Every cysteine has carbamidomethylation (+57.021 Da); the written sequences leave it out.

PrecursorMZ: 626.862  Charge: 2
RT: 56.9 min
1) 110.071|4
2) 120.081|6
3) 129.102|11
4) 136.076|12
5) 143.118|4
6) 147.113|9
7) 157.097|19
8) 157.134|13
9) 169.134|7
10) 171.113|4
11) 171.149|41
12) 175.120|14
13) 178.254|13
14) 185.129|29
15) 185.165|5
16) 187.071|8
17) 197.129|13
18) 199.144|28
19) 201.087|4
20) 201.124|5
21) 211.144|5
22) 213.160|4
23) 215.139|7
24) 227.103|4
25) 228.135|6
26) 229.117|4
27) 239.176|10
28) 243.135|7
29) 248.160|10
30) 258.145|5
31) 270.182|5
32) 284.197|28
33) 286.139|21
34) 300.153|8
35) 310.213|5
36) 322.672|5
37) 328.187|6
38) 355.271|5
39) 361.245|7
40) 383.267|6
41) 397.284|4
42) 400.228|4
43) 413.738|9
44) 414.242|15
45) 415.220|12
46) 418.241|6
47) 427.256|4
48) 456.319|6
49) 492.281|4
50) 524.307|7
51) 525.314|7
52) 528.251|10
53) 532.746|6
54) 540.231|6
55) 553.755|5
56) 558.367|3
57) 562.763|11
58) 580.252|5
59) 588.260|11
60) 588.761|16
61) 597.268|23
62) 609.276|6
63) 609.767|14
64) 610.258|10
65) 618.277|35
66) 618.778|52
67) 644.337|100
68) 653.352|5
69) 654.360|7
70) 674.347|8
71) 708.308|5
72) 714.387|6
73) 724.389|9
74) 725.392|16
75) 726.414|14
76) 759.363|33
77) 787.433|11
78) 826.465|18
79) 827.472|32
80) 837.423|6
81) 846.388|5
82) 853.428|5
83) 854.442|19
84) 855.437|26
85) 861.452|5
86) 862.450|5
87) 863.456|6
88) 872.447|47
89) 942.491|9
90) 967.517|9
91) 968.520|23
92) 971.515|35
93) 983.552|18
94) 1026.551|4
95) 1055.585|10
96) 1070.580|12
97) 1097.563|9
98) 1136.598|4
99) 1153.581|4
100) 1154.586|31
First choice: VVIDPGDTPLVK - 35%
Neutral mass: 1251.709 Da
Fragment ions: y1-H2O 129.10, y1 147.11, a2 171.15, b2 199.14, y6-NH3++ 328.19, y8++ 413.74, b4 427.26, y4 456.32, b5 524.31, y8 826.47

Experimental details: Sample species: Moorella thermoacetica ATCC 39073. Recorded for this sample: strain: ATCC 39073. The protein sample was treated with trypsin for digestion. Mass spectrometer: Orbitrap Fusion Lumos. Fragmentation method: HCD.